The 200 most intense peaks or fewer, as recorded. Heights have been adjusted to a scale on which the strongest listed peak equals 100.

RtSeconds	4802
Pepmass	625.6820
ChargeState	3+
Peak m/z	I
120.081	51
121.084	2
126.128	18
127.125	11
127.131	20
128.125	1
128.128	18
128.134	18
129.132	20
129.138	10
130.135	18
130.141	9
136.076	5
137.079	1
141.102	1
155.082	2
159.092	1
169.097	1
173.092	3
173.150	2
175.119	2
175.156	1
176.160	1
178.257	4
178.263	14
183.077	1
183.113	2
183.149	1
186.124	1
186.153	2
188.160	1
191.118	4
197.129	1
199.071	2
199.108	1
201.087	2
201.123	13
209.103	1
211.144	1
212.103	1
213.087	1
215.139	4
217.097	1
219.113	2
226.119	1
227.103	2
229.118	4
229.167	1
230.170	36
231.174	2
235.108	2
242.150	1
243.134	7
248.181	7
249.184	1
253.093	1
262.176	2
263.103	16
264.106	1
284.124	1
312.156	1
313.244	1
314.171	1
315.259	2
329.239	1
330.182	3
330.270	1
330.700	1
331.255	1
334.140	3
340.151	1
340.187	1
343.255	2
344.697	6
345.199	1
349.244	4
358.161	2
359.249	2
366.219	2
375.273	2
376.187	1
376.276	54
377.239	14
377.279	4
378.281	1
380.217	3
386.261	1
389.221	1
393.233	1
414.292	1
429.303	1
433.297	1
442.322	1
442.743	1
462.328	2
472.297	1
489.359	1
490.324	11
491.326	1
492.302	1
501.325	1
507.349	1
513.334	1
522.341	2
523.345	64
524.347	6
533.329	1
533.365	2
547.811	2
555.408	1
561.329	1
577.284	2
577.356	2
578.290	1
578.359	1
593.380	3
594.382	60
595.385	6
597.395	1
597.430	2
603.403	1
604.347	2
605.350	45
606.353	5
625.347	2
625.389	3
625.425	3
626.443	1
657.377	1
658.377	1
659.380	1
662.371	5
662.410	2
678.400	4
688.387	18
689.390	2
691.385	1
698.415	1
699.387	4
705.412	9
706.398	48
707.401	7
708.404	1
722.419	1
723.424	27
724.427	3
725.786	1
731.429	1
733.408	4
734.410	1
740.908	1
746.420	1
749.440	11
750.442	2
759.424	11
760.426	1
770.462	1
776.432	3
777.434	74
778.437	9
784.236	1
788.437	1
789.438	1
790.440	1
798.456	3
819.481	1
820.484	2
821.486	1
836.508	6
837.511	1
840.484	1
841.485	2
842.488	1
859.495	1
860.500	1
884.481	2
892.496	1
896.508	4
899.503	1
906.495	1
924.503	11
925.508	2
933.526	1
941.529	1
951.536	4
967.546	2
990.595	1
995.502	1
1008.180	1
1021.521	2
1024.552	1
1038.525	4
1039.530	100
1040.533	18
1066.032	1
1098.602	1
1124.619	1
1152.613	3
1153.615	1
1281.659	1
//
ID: (tmt)-FLDTAFDLEAFK(tmt)
Chance of being right: 99%
Elemental formula: C84[13C]8H137N15[15N]2O24; Monoisotopic mass: 1874.0231 Da; Bond coverage: 11 of 11; Observed mass: 1874.024 Da
Explained peaks: 376.276: y1; 523.345: y2; 262.176: y2++; 594.382: y3; 723.424: y4; 836.508: y5; 951.536: y6; 1098.602: y7; 377.239: b1; 490.324: b2; 605.350: b3; 706.398: b4; 777.434: b5; 924.503: b6; 1039.530: b7; 1152.613: b8; 1281.659: b9; 359.249: y1-NH3; 705.412: y4-H2O; 819.481: y5-NH3; 933.526: y6-H2O; 688.387: b4-H2O; 759.424: b5-H2O; 906.495: b6-H2O; 1021.521: b7-H2O; 349.244: a1; 462.328: a2; 577.356: a3; 678.400: a4; 749.440: a5; 896.508: a6; 1124.619: a8; 155.082: internal-TA-H2O; 173.092: internal-TA; 183.077: internal-EA-H2O; 191.118: internal-AF-CO; 201.087: internal-EA; 201.123: internal-LD-CO; 215.139: internal-LE-CO; 219.113: internal-AF; 229.118: internal-LD; 235.108: internal-FD-CO; 243.134: internal-LE; 263.103: internal-FD; 314.171: internal-LEA; 334.140: internal-AFD; 340.151: internal-DLE-H2O; 358.161: internal-DLE; 376.187: internal-FDL; 120.081: immonium F; 230.170: tag ion; 126.128: reporter ion; 127.125: reporter ion; 127.131: reporter ion; 128.125: reporter ion; 128.128: reporter ion; 128.134: reporter ion; 129.132: reporter ion; 129.138: reporter ion; 130.135: reporter ion; 130.141: reporter ion; 121.084: immonium F 13C; 231.174: tag ion 13C; 264.106: internal-FD 13C; 377.279: y1 13C; 378.281: y1 13C2; 491.326: b2 13C; 524.347: y2 13C; 578.359: a3 13C; 595.385: y3 13C; 606.353: b3 13C; 689.390: b4-H2O 13C; 707.401: b4 13C; 708.404: b4 13C2; 724.427: y4 13C; 750.442: a5 13C; 760.426: b5-H2O 13C; 778.437: b5 13C; 837.511: y5 13C; 925.508: b6 13C; 1040.533: b7 13C; 1153.615: b8 13C

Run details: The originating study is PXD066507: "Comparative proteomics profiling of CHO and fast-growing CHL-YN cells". Taxon: Cricetulus griseus. Experimental condition: tmt channels: CHO-K1-IgG cells, CHL-YN-IgG cells, lung tissue (triplicates); fraction: 12. Digestion: trypsin. Instrument = Orbitrap Fusion Lumos; fragmentation = HCD.